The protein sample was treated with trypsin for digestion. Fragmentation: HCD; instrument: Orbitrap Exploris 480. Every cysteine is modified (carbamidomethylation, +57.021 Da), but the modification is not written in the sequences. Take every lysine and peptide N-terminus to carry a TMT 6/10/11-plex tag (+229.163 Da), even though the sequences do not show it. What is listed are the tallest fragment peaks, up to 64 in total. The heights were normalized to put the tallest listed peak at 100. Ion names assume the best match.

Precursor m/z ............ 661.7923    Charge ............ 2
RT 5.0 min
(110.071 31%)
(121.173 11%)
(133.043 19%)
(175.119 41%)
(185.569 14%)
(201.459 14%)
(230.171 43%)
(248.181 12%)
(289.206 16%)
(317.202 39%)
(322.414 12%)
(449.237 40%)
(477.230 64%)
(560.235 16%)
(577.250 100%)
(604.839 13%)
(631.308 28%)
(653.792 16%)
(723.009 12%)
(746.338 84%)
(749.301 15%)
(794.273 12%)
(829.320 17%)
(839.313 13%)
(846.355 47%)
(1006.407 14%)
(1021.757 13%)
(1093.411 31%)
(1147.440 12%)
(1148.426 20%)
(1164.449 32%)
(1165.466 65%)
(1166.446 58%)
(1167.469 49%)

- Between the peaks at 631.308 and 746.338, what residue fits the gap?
  Observed difference: 115.030. Matching residue: aspartate (D). Residue mass: 115.027.

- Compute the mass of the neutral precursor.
  1321.570 Da, i.e. (m/z − 1.00728) × 2.

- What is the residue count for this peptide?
  A total of 9 residues.

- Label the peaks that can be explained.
  y4 = 577.250, b5 = 746.338, b2 = 477.230, y7 = 846.355, whole tag = 230.171, y1 = 175.119, a2 = 449.237, b1 = 317.202, b4 = 631.308, immonium C(cam) = 133.043, y7-NH3 = 829.320, a1 = 289.206, y6 = 749.301

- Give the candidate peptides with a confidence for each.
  {"SCPGDCNQR": "firm, 99%"}